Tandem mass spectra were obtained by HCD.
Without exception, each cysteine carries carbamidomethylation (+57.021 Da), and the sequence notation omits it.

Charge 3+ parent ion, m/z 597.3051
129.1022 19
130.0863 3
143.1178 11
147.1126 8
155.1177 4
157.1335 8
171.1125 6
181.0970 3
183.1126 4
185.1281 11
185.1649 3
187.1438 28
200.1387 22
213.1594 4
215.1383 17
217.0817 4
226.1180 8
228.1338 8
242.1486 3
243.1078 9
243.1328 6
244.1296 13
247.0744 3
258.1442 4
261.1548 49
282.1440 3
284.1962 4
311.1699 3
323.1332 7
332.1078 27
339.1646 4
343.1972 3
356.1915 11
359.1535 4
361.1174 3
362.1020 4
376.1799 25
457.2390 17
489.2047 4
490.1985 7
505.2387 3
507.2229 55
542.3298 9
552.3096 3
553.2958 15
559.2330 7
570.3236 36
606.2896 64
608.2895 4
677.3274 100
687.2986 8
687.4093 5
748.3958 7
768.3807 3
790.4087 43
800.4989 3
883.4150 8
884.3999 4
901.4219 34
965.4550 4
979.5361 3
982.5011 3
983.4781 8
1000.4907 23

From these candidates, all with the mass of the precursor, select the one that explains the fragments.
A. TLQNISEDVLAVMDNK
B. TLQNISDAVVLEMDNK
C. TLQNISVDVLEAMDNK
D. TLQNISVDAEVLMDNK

A

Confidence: 99%
Annotation:
y6: 677.3274
y5: 606.2896
y4: 507.2229
y2: 261.1548
y7: 790.4087
b5: 570.3236
b8: 901.4219
a2: 187.1438
int(SED): 332.1078
y3: 376.1799
b9: 1000.4907
int(NI-CO): 200.1387
y1-H2O: 129.1022
b4: 457.2390
b2: 215.1383
b5-NH3: 553.2958
y2-NH3: 244.1296
int(AV-CO): 143.1178
int(LQN): 356.1915
int(LA): 185.1281
int(QN): 243.1078
a5: 542.3298
int(NI): 228.1338
y1: 147.1126
b8-H2O: 883.4150
int(LA-CO): 157.1335
y4-NH3: 490.1985
int(AV): 171.1125
int(SE): 217.0817
int(VL): 213.1594
b8-NH3: 884.3999
y6 2+: 339.1646
int(VLA): 284.1962
y3-NH3: 359.1535
y1-NH3: 130.0863
b7-H2O: 768.3807
int(MD): 247.0744
int(LQ): 242.1486
int(MDN): 361.1174
b3: 343.1972
int(VL-CO): 185.1649
b5-H2O: 552.3096